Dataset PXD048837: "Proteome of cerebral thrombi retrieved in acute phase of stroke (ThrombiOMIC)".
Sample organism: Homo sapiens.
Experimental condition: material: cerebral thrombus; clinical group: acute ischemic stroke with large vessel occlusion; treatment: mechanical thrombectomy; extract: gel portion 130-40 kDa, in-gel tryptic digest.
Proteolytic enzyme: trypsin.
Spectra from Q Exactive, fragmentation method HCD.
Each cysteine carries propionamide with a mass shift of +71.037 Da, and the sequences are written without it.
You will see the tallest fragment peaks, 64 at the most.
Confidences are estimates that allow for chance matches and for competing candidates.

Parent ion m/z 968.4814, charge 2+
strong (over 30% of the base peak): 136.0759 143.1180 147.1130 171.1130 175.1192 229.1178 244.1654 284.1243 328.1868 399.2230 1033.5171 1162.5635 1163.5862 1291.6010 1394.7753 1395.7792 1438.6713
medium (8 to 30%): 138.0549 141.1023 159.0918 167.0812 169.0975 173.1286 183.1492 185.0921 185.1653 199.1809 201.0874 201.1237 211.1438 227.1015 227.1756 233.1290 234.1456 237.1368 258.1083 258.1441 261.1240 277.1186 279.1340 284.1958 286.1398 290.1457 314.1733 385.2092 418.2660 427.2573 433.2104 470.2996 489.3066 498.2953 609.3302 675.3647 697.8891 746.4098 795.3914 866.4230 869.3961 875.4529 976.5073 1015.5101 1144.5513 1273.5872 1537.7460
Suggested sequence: AVLDVFEEGTEAS[+27.9949]AATAVK, fairly high
Molecular formula: C84H134N20O32
Precursor error: +0.5 ppm
Intensity explained: 53%
Bond coverage: 14 of 18
Protein: Alpha-1-antichymotrypsin (SERPINA3, P01011)
Protein's organism: Homo sapiens
Annotated peaks:
ion	m/z
a(2)+	143.1180
y(1)+	147.1130
b(2)+	171.1130
int(EA)	201.0874
int(LD-CO)	201.1237
int(LD)	229.1178
int(AS[+27.9949]A)	258.1083
int(FE)	277.1186
b(3)+	284.1958
int(VLD)	328.1868
b(4)+	399.2230
y(4)+	418.2660
int(VLDV)	427.2573
a(5)+	470.2996
y(5)+	489.3066
b(5)+	498.2953
y(7)+	675.3647
y(8)+	746.4098
y(9)+	875.4529
y(10)+	976.5073
y(11)-H2O+	1015.5101
y(11)+	1033.5171
y(12)-H2O+	1144.5513
y(12)+	1162.5635
y(13)-H2O+	1273.5872
y(13)+	1291.6010
y(14)+	1438.6713
y(15)+	1537.7460